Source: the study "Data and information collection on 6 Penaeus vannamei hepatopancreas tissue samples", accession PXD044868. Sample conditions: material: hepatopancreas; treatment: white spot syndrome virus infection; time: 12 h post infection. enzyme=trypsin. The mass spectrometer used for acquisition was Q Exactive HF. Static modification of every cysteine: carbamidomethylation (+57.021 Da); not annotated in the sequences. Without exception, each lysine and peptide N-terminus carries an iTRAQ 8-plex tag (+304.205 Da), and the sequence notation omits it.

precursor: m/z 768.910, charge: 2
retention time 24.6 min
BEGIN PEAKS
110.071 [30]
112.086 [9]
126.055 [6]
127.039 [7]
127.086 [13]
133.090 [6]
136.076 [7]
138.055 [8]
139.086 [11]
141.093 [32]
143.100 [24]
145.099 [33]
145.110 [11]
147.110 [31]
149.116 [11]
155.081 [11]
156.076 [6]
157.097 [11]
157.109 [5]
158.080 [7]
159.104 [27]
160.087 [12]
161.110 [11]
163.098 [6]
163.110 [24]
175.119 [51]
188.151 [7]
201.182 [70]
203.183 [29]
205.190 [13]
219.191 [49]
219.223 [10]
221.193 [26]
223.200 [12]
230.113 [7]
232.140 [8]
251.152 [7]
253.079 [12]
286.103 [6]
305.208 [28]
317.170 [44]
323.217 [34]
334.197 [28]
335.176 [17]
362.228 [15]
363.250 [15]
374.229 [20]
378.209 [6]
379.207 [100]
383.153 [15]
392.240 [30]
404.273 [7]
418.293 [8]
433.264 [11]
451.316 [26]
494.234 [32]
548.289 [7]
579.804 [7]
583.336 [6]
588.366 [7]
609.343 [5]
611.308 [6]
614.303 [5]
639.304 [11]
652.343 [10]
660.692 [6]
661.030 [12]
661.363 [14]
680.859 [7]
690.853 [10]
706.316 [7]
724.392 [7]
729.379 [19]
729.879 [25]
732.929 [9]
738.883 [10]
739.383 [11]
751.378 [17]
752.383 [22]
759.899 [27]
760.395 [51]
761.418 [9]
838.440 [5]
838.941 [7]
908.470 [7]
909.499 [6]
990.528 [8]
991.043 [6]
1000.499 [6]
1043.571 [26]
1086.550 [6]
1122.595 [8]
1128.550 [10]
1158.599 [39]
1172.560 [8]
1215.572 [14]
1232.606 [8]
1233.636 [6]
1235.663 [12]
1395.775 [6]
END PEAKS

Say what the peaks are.
R-NH3 immonium: 112.086
y1-H2O: 157.109
y1: 175.119
y2: 232.140
y3: 379.207
b1: 392.240
y4: 494.234
b8(2+): 579.804
b3: 588.366
internal-PVSRPD: 652.343
y6: 706.316
parent-H2O(2+): 759.899
parent-NH3(2+): 760.395
b7: 1043.571
y10-NH3: 1128.550
b8: 1158.599

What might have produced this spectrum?
SPVSRPDDFGR (0.99)

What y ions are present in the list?
y1, y2, y3, y4 and y6.

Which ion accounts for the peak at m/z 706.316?
The peak at m/z 706.316 is the ion y6, which here means the last 6 residues (PDDFGR), charge 1+.

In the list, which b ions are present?
b1, b3, b7 and b8.

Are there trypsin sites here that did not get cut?
Zero.